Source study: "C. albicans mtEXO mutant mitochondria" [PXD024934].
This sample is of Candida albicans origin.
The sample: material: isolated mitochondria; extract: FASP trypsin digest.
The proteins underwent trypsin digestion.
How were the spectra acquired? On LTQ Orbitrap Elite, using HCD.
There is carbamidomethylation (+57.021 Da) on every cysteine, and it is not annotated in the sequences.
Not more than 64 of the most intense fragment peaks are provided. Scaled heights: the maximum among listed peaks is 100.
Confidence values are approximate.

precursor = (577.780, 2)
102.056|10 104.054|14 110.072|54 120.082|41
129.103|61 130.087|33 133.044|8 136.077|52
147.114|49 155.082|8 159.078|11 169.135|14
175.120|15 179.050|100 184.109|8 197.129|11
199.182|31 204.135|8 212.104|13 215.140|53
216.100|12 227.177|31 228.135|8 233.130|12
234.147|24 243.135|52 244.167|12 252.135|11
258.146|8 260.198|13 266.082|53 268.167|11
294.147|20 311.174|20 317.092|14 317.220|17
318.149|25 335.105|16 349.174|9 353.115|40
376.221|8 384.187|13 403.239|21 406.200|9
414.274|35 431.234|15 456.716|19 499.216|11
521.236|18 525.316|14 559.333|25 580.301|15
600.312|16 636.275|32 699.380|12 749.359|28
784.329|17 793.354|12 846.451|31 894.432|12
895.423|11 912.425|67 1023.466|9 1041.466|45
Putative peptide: IEYLHDQSK, carrying a sodium ion in place of a proton (+21.982 Da) at an undetermined site
Confidence: 90%
Matched peaks: 102.056 [imm E] | 110.072 [imm H] | 129.103 [y1-H2O] | 130.087 [y1-NH3] | 136.077 [imm Y] | 147.114 [y1] | 215.140 [a2] | 234.147 [y2] | 243.135 [b2] | 406.200 [b3] | 456.716 [y7++] | 499.216 [y4] | 521.236 [y8++] | 636.275 [y5] | 749.359 [y6] | 793.354 [b6] | 912.425 [y7] | 1023.466 [y8-H2O] | 1041.466 [y8]